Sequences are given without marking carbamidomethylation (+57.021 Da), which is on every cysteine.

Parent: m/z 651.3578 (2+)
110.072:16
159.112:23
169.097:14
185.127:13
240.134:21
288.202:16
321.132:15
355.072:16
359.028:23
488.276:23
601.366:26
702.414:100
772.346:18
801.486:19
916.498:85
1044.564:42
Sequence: VSAQDVTLAELR 99%
PTMs: none
Chemical formula: C55H96N16O20
Precursor error: +1.8 ppm
Share of listed intensity explained: 81%
Protein: DUF1421 domain-containing protein (CHLRE_13g590650v5, A0A2K3D123)
Location: 106-117
Order taken from the database: V1-A3, A9-E10, L11-R12
Annotated peaks:
110.072:16 [unassigned]
159.112:23 [a2+]
169.097:14 [b2-H2O+]
185.127:13 [internal LA]
240.134:21 [b3-H2O+]
288.202:16 [y2+]
321.132:15 [unassigned]
355.072:16 [unassigned]
359.028:23 [unassigned]
488.276:23 [y4+]
601.366:26 [y5+]
702.414:100 [y6+]
772.346:18 [unassigned]
801.486:19 [y7+]
916.498:85 [y8+]
1044.564:42 [y9+]

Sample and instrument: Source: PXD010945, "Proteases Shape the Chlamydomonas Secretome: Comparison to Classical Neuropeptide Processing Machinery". The material is from Chlamydomonas reinhardtii. Experimental condition: material: soluble secretome of mating gametes; extract: SDS-PAGE gel slice, tryptic digest. Cleavage enzyme: trypsin. Data were collected on Orbitrap Fusion.